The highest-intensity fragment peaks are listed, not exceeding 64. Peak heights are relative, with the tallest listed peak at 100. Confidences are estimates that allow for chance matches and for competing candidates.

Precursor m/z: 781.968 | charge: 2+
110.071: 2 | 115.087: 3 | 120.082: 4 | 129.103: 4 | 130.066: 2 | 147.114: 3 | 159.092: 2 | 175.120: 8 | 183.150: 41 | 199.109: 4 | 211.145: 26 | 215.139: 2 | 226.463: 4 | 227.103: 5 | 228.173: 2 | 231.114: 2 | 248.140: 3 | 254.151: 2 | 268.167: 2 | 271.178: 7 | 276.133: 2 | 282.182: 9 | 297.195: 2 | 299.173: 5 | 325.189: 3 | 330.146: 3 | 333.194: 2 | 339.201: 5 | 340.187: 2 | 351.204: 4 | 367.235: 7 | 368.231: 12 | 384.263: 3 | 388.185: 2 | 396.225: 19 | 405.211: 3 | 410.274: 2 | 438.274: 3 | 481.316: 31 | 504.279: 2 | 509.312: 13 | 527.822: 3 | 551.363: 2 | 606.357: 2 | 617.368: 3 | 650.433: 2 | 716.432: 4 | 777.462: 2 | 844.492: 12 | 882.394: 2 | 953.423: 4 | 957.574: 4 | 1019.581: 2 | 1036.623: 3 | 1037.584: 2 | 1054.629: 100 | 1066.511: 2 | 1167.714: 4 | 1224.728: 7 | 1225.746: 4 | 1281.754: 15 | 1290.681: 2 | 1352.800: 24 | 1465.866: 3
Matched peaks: y1+ +R (175.120), y3+ +TE (405.211), y4+ +V (504.279), y5+ +L (617.368), y6+ +V (716.432), y8+ +GA (844.492), y9+ +I (957.574), y10+ +P (1054.629), y10++ (527.822), y11+ +L (1167.714), y12+ +G (1224.728), y13+ +G (1281.754), y14+ +A (1352.800), y15+ +L (1465.866), b2+ +PL (211.145), b3+ +A (282.182), b4+ +G (339.201), b5+ +G (396.225), b6+ +L (509.312), b7+ +P (606.357), y3-NH3+ (388.185), y10-H2O+ (1036.623), a2+ (183.150), a5+ (368.231), a6+ (481.316), int(GLP) (268.167), int(LAGG) (299.173), int(GGLP) (325.189), int(PIGAV) (438.274)
Candidate: PLAGGLPIGAVLVTER, 0.99
Modified residues: none; Chemical formula: C71H123N19O20; Bond coverage: 13 of 15; Neutral mass: 1561.921 Da

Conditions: Protein digestion was performed with trypsin. Fragmentation mode: HCD.